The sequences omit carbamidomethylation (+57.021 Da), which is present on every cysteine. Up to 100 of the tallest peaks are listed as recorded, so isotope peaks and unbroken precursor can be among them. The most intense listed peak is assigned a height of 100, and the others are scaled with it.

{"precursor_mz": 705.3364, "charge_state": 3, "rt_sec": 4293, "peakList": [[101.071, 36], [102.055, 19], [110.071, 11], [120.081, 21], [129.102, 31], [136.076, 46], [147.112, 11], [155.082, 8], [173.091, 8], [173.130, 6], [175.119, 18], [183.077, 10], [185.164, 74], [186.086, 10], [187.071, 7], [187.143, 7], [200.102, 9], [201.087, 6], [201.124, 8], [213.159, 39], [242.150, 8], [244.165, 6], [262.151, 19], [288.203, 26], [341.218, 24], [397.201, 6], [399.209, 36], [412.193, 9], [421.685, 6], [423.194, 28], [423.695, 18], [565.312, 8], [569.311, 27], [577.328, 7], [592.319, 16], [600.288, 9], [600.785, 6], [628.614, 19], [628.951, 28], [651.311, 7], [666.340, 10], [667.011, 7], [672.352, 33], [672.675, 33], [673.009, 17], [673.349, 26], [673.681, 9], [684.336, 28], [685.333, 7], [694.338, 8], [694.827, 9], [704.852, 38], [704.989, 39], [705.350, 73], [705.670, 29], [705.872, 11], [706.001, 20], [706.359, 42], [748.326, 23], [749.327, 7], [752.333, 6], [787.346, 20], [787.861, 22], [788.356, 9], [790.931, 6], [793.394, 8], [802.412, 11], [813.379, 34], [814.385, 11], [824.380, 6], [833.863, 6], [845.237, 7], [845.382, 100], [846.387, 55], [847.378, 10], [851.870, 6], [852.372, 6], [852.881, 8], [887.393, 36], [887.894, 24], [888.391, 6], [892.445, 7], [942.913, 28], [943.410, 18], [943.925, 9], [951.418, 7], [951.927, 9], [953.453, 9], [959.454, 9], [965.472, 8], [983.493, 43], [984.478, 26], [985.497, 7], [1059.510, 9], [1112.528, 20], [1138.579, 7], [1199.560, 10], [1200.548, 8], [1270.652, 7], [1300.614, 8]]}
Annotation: 175.119: y1, 262.151: y2, 399.209: y3, 569.311: y5, 684.336: y6, 813.379: y7, 983.493: y9, 1112.528: y10, 1199.560: y11, 600.288: y11++, 1300.614: y12, 694.338: y13++, 787.346: y15++, 851.870: y16++, 887.393: y17++, 951.418: y18++, 213.159: b2, 341.218: b3, 666.340: y6-H2O, 965.472: y9-H2O, 942.913: y18-NH3++, 984.478: b10-H2O, 185.164: a2, 423.194: int. DAVH, 101.071: immonium Q, 102.055: immonium E, 110.071: immonium H, 600.785: y11++ isotope, 814.385: y7 isotope, 852.372: y16++ isotope, 852.881: y16++ 2nd isotope, 887.894: y17++ isotope, 888.391: y17++ 2nd isotope, 943.410: y18-NH3++ isotope, 951.927: y18++ isotope
Possible sequences:
- VLQAEADSTSEGLEDAVHSR: 0.99
PTMs: none
Error: -2.4 ppm
Cleavages seen: 15 of 19
Protein: Inverted formin-2 (INF2, Q27J81)
Species: Homo sapiens
Neutral mass: 2112.987 Da

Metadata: The sample under study is from Homo sapiens. The sample: method: Q Exactive, LC-MS/MS. The technique used to fragment the peptides was HCD.